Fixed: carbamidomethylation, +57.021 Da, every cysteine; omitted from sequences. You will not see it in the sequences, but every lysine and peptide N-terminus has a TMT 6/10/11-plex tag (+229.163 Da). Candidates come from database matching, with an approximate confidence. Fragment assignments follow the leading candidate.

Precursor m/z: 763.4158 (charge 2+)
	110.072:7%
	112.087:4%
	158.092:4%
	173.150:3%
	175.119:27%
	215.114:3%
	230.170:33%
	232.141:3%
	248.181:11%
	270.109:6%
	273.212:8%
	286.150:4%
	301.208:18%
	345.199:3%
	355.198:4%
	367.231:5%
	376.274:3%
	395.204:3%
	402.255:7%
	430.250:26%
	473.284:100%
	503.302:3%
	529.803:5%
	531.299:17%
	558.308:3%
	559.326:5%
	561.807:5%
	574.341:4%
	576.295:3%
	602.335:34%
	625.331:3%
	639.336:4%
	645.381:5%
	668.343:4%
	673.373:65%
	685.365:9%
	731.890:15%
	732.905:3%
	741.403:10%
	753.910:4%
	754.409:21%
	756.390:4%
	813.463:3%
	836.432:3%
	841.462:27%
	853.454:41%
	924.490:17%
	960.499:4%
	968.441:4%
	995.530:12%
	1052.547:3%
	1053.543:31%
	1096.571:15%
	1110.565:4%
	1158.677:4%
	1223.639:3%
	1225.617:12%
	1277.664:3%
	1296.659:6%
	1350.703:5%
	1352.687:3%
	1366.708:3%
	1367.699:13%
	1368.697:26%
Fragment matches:
y(1) +R: 175.119
y(2) +G: 232.141
y(5) +GLA: 473.284
y(7) +PD: 685.365
y(9) +PA: 853.454
y(10) +A: 924.490
y(11) +A: 995.530
y(12) +T: 1096.571
y(13) +E: 1225.617
b(1) +A: 301.208
b(2) +E: 430.250
b(3) +T: 531.299
b(4) +A: 602.335
b(5) +A: 673.373
b(7) +PA: 841.462
b(9) +PD: 1053.543
b(10) +G: 1110.565
b(11) +L: 1223.639
y(1)-NH3: 158.092
y(2)-NH3: 215.114
y(3)-NH3: 286.150
y(7)-NH3: 668.343
y(9)-NH3: 836.432
a(1): 273.212
a(2): 402.255
a(3): 503.302
a(4): 574.341
a(5): 645.381
a(7): 813.463
parent-H2O^2: 754.409
int PDG: 270.109
R-NH3 immonium: 112.087
cleaved tag: 230.170
Suggested sequence: AETAAPAPDGLAGR - 99%
Modifications: only the fixed ones
Formula: C62[13C]4H109N18[15N]O22
Error: +4.7 ppm
Matched intensity: 76%
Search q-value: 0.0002
From protein: Protein C-mannosyl-transferase DPY19L1 (Dpy19l1, D4AD75)
Location: 60-73
Precursor neutral mass: 1524.817 Da
Order not fixed by the main ion series: P6-A7, P8-D9

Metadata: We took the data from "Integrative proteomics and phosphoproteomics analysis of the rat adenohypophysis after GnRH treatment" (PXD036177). Species sampled: Rattus norvegicus. Experimental condition: material: adenohypophysis; multiplexed conditions: negative control and GnRH (gonadorelin) treated. Protein digestion was performed with trypsin. Instrument: Q Exactive HF (fragmentation by HCD).